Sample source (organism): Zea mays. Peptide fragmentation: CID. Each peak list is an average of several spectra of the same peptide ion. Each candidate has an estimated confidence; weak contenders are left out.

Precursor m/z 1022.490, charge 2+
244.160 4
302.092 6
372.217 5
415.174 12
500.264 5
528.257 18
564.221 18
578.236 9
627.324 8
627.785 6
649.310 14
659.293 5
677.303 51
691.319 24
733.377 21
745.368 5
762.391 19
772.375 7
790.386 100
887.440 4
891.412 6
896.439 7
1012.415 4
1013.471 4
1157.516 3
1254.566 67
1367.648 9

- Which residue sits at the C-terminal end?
  It is lysine (K).

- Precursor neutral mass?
  Using (m/z − 1.00728) × 2, the mass is 2042.965 Da.

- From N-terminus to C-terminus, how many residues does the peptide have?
  A total of 17 residues.

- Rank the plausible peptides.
  YVN[+0.9840]GEIIPC[+57.0215]TYPTYQPK (prob. 99%)

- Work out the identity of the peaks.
  m/z 244.160: y2+
m/z 372.217: y3+
m/z 733.377: y6+
m/z 896.439: y7+
m/z 1157.516: y9+
m/z 1254.566: y10+
m/z 627.785: y10++
m/z 1367.648: y11+
m/z 891.412: y15++
m/z 564.221: b5+
m/z 677.303: b6+
m/z 790.386: b7+
m/z 887.440: b8+
m/z 659.293: b6-H2O+
m/z 772.375: b7-H2O+
m/z 649.310: a6+
m/z 762.391: a7+
m/z 1013.471: prec-H2O++
m/z 302.092: internal N[+0.9840]GE
m/z 415.174: internal N[+0.9840]GEI

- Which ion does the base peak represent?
  mz=790.386; ion=b7+; description=the first 7 residues (YVNGEII), charge 1+

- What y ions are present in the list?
  y2, y3, y6, y7, y9, y10, y11 and y15.